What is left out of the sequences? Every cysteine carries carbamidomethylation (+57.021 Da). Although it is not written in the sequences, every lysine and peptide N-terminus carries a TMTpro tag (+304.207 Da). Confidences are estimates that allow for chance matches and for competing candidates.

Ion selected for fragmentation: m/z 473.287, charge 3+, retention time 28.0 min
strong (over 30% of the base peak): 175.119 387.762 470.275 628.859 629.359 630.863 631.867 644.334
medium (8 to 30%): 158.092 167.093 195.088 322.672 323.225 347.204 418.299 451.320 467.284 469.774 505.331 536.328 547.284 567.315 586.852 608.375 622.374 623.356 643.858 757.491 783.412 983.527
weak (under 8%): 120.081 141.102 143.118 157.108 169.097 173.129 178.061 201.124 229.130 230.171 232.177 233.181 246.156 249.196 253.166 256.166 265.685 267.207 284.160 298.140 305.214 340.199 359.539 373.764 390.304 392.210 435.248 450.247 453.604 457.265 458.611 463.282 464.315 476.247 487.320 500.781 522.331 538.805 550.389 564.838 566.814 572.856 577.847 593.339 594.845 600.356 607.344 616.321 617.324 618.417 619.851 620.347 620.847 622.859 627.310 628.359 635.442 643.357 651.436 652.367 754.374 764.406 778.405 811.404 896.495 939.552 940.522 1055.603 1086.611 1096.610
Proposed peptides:
- LSLRPAETAR: very high
Modified residues: only the fixed ones
Theoretical neutral mass: 1416.8374 Da
Share of listed intensity explained: 39%
Bonds covered: 9 of 9
From protein: Mitochondrial dynamics protein MID51 (Mief1, Q8BGV8)
Neutral mass: 1416.839 Da
Order not fixed by the main ion series: none
Peak labels: 157.11 is y1-H2O; 158.09 is y1-NH3; 175.12 is y1; 229.13 is y2-NH3; 246.16 is y2; 298.14 is int. PAE; 305.21 is tag ion; 322.67 is y6++; 347.20 is y3; 387.76 is b4++; 390.30 is a1; 392.21 is y7-NH3++; 418.30 is b1; 457.27 is y8++; 467.28 is parent-H2O+++; 476.25 is y4; 487.32 is b2-H2O; 500.78 is y9++; 505.33 is b2; 536.33 is b7++; 547.28 is y5; 577.85 is b8-H2O++; 586.85 is b8++; 618.42 is b3; 622.37 is b9++; 627.31 is y6-NH3; 644.33 is y6; 757.49 is b4-NH3; 783.41 is y7-NH3; 896.50 is y8-NH3; 983.53 is y9-NH3

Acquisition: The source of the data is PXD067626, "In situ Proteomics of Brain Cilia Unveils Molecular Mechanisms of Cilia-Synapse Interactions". The sample comes from Mus musculus. enzyme=trypsin. How were the ions fragmented? By HCD.